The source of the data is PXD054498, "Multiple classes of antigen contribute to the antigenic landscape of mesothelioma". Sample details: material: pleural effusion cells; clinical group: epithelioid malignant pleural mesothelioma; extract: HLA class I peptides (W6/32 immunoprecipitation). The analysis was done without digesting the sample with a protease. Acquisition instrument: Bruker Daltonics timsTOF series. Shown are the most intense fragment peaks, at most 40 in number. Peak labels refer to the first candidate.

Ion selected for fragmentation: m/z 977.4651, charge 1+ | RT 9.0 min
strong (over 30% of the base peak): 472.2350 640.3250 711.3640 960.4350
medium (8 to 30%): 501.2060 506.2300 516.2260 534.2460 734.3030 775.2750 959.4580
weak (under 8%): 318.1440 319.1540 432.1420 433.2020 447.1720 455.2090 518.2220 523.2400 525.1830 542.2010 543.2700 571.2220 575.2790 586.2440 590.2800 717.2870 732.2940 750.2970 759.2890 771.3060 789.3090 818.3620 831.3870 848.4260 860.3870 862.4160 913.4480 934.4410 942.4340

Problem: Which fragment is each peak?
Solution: 960.4350 [p-NH3], 640.3250 [y6], 711.3640 [y7], 472.2350 [y4], 959.4580 [p-H2O], 506.2300 [b5], 831.3870 [y8-NH3], 848.4260 [y8], 860.3870 [b8], 543.2700 [y5], 455.2090 [y4-NH3], 523.2400 [int. PAPQE]

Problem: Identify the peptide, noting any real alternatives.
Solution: EHAPAPQEV
Match confidence: very high